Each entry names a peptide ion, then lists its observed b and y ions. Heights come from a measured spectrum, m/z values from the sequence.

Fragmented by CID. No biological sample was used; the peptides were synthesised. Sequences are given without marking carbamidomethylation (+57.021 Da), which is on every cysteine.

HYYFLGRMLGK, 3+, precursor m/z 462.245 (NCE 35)
147.11|4 [y1]
151.07|1 [b2++]
159.11|1 [y3++]
204.13|4 [y2]
232.60|1 [b3++]
301.13|24 [b2]
302.68|2 [y5++]
306.13|2 [b4++]
317.22|2 [y3]
331.19|7 [y6++]
362.68|1 [b5++]
391.19|11 [b6++]
448.26|12 [y4]
469.24|7 [b7++]
542.80|57 [y9++]
591.30|25 [b9++]
604.36|6 [y5]
611.26|15 [b4]
619.81|51 [b10++]
624.33|100 [y10++]
661.38|10 [y6]
724.35|3 [b5]
774.47|5 [y7]
781.37|1 [b6]
921.53|5 [y8]
1068.51|2 [b8]
1084.60|1 [y9]

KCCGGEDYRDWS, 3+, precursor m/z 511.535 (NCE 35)
145.07|1 [b2++]
225.09|1 [b3++]
253.60|1 [b4++]
282.11|1 [b5++]
282.13|1 [y4++]
289.13|1 [b2]
292.13|1 [y2]
346.63|7 [b6++]
363.66|2 [y5++]
404.14|7 [b7++]
407.16|1 [y3]
421.18|6 [y6++]
449.16|2 [b3]
485.67|5 [b8++]
485.70|5 [y7++]
506.18|1 [b4]
514.21|1 [y8++]
542.72|1 [y9++]
563.21|12 [b5]
563.26|12 [y4]
563.72|12 [b9++]
621.24|9 [b10++]
622.74|2 [y10++]
692.25|6 [b6]
702.75|1 [y11++]
714.28|100 [b11++]
726.32|5 [y5]
807.28|2 [b7]
841.35|5 [y6]
970.34|1 [b8]
970.39|1 [y7]
1027.41|1 [y8]
1084.43|1 [y9]
1241.47|1 [b10]

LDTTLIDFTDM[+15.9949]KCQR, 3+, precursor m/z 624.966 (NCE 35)
175.12|1 [y1]
229.12|9 [b2]
232.11|1 [y3++]
296.16|1 [y4++]
303.18|1 [y2]
330.17|3 [b3]
369.67|7 [y5++]
427.19|3 [y6++]
431.21|3 [b4]
463.21|1 [y3]
477.71|2 [y7++]
551.24|8 [y8++]
591.30|3 [y4]
608.76|13 [y9++]
657.38|3 [b6]
665.30|69 [y10++]
705.84|1 [b12++]
721.84|49 [y11++]
738.34|1 [y5]
772.37|33 [y12++]
772.41|33 [b7]
785.86|1 [b13++]
822.89|100 [y13++]
849.89|1 [b14++]
853.37|1 [y6]
880.40|17 [y14++]
919.48|1 [b8]
954.41|1 [y7]
1020.52|1 [b9]
1101.48|1 [y8]
1135.55|1 [b10]
1216.51|1 [y9]
1282.59|1 [b11]
1329.59|1 [y10]
1410.68|1 [b12]
1442.68|1 [y11]

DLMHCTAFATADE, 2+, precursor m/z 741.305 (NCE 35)
229.12|1 [b2]
263.09|25 [y2]
334.12|16 [y3]
360.16|2 [b3]
379.65|1 [b6++]
415.17|1 [b7++]
435.17|40 [y4]
497.22|3 [b4]
506.21|48 [y5]
524.22|4 [b9++]
574.75|22 [b10++]
610.27|22 [b11++]
627.25|4 [y11++]
653.28|41 [y6]
657.25|3 [b5]
667.78|73 [b12++]
683.79|2 [y12++]
724.31|11 [y7]
758.30|6 [b6]
825.36|1 [y8]
829.33|43 [b7]
976.40|80 [b8]
985.39|2 [y9]
1047.44|100 [b9]
1122.45|2 [y10]
1148.49|47 [b10]
1219.52|33 [b11]
1253.49|1 [y11]
1334.55|4 [b12]

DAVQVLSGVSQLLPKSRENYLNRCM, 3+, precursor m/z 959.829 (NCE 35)
286.14|2 [b3]
310.09|1 [y2]
347.16|1 [y5++]
414.20|3 [b4]
466.19|1 [y3]
513.27|6 [b5]
550.24|1 [y8++]
580.23|1 [y4]
626.35|4 [b6]
628.29|2 [y9++]
671.80|3 [y10++]
693.32|2 [y5]
713.38|6 [b7]
735.85|2 [y11++]
768.44|1 [b15++]
770.40|3 [b8]
784.38|41 [y12++]
840.92|7 [y13++]
856.38|2 [y6]
869.47|5 [b9]
890.01|1 [b17++]
897.46|6 [y14++]
954.53|1 [b18++]
970.42|2 [y7]
1005.01|29 [y16++]
1011.55|1 [b19++]
1054.54|12 [y17++]
1083.05|59 [y18++]
1084.56|10 [b11]
1093.08|1 [b20++]
1099.47|2 [y8]
1126.57|89 [y19++]
1149.63|1 [b21++]
1183.11|100 [y20++]
1197.65|4 [b12]
1206.65|1 [b22++]
1232.64|49 [y21++]
1255.57|1 [y9]
1284.70|1 [b23++]
1296.67|28 [y22++]
1310.73|2 [b13]
1342.60|1 [y10]
1346.21|3 [y23++]
1364.71|1 [b24++]
1381.73|1 [y24++]
1407.78|1 [b14]
1470.69|3 [y11]
1535.88|1 [b15]
1567.75|1 [y12]
1622.91|1 [b16]
1680.83|1 [y13]

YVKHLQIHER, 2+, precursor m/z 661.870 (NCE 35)
263.14|2 [b2]
304.16|4 [y2]
385.22|1 [b6++]
391.23|3 [b3]
398.23|1 [y6++]
441.22|15 [y3]
466.76|48 [y7++]
510.29|24 [b8++]
528.29|1 [b4]
530.80|69 [y8++]
554.30|16 [y4]
574.81|1 [b9++]
580.34|4 [y9++]
641.38|18 [b5]
682.36|35 [y5]
769.44|8 [b6]
795.45|50 [y6]
882.52|11 [b7]
932.51|100 [y7]
1019.58|6 [b8]
1060.60|11 [y8]
1148.62|8 [b9]
1159.67|1 [y9]

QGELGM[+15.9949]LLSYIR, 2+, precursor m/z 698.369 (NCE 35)
288.20|11 [y2]
315.13|11 [b3]
428.21|5 [b4]
451.27|36 [y3]
484.77|1 [y8++]
485.24|2 [b5]
538.30|100 [y4]
541.31|12 [y9++]
605.83|4 [y10++]
632.27|4 [b6]
634.34|2 [y11++]
651.38|42 [y5]
745.35|4 [b7]
764.47|34 [y6]
858.44|15 [b8]
911.50|16 [y7]
945.47|5 [b9]
968.52|58 [y8]
1081.61|23 [y9]
1108.53|3 [b10]
1210.65|3 [y10]
1221.62|9 [b11]
1267.67|2 [y11]

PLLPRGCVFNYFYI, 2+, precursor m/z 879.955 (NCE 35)
295.17|4 [y2]
324.23|4 [b3]
421.28|1 [b4]
442.23|5 [y3]
447.25|1 [b8++]
577.38|5 [b5]
577.81|5 [b10++]
605.30|5 [y4]
634.40|4 [b6]
659.34|37 [b11++]
669.82|4 [y10++]
719.34|27 [y5]
732.88|74 [b12++]
774.89|17 [y12++]
794.43|6 [b7]
814.41|100 [b13++]
831.43|6 [y13++]
866.41|8 [y6]
893.50|13 [b8]
965.48|1 [y7]
1040.57|16 [b9]
1125.51|2 [y8]
1154.61|14 [b10]
1182.53|2 [y9]
1317.68|18 [b11]
1338.63|1 [y10]
1435.68|13 [y11]
1464.75|15 [b12]
1548.77|2 [y12]
1627.81|1 [b13]
1661.85|1 [y13]

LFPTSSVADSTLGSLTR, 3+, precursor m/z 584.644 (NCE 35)
175.12|1 [y1]
195.13|1 [y3++]
261.16|10 [b2]
267.16|1 [y5++]
276.17|1 [y2]
323.70|1 [y6++]
358.21|1 [b3]
374.22|1 [y7++]
389.25|1 [y3]
417.74|1 [y8++]
459.26|1 [b4]
475.25|1 [y9++]
476.28|2 [y4]
510.77|1 [y10++]
533.30|10 [y5]
546.29|1 [b5]
560.30|1 [y11++]
603.82|1 [y12++]
633.32|1 [b6]
646.39|2 [y6]
697.86|1 [y14++]
732.39|1 [b7]
746.39|100 [y15++]
747.44|8 [y7]
803.43|1 [b8]
819.92|1 [y16++]
834.47|1 [y8]
918.46|1 [b9]
949.49|1 [y9]
1005.49|1 [b10]
1020.53|1 [y10]
1106.54|1 [b11]
1219.62|1 [b12]
1276.64|1 [b13]
1293.66|1 [y13]

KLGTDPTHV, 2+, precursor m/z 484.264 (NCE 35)
227.13|1 [y4++]
242.19|7 [b2]
255.15|22 [y2]
258.14|1 [b5++]
284.64|1 [y5++]
299.21|1 [b3]
356.19|3 [y3]
357.20|1 [b7++]
363.67|1 [y7++]
400.26|2 [b4]
420.22|1 [y8++]
425.72|85 [b8++]
453.25|93 [y4]
515.28|100 [b5]
568.27|5 [y5]
612.34|1 [b6]
669.32|5 [y6]
713.38|28 [b7]
726.34|48 [y7]
839.43|46 [y8]
850.44|5 [b8]

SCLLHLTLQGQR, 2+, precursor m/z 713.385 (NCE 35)
248.07|12 [b2]
303.18|2 [y2]
360.20|15 [y3]
361.15|29 [b3]
408.24|1 [y7++]
413.22|1 [b7++]
474.24|7 [b4]
476.77|27 [y8++]
488.26|18 [y4]
533.31|11 [y9++]
562.30|3 [b10++]
589.85|18 [y10++]
601.34|21 [y5]
611.30|36 [b5]
626.33|1 [b11++]
669.87|6 [y11++]
702.39|80 [y6]
724.38|26 [b6]
815.47|73 [y7]
825.43|11 [b7]
938.51|9 [b8]
952.53|100 [y8]
1065.62|22 [y9]
1066.57|23 [b9]
1123.59|2 [b10]
1178.70|9 [y10]
1251.65|7 [b11]

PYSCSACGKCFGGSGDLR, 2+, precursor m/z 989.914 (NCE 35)
288.20|48 [y2]
348.16|6 [b3]
403.23|5 [y3]
460.25|5 [y4]
506.20|2 [b9++]
508.19|5 [b4]
547.28|7 [y5]
577.27|3 [y11++]
586.22|1 [b10++]
595.22|3 [b5]
604.30|10 [y6]
661.33|38 [y7]
666.26|5 [b6]
688.27|1 [b12++]
736.32|6 [y14++]
760.29|1 [b14++]
788.80|2 [b15++]
808.39|44 [y8]
816.34|25 [y15++]
826.29|9 [b7]
846.32|3 [b16++]
859.86|100 [y16++]
883.31|11 [b8]
902.86|2 [b17++]
941.39|19 [y17++]
968.43|88 [y9]
1011.40|27 [b9]
1096.52|15 [y10]
1153.54|45 [y11]
1171.43|10 [b10]
1313.57|46 [y12]
1318.50|20 [b11]
1375.52|7 [b12]
1384.61|19 [y13]
1432.54|10 [b13]
1471.64|17 [y14]
1519.58|4 [b14]
1576.60|2 [b15]
1631.67|6 [y15]
1691.62|86 [b16]
1718.70|5 [y16]
1804.71|4 [b17]
1881.77|1 [y17]

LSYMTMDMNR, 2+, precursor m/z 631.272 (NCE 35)
201.12|5 [b2]
289.16|6 [y2]
333.64|1 [y5++]
364.19|18 [b3]
384.16|5 [y6++]
420.20|15 [y3]
449.68|2 [y7++]
495.23|11 [b4]
531.21|42 [y8++]
535.23|38 [y4]
574.73|6 [y9++]
596.27|18 [b5]
666.27|51 [y5]
727.32|10 [b6]
767.32|100 [y6]
842.34|9 [b7]
898.36|43 [y7]
973.38|4 [b8]
1061.42|35 [y8]
1087.43|3 [b9]
1148.45|8 [y9]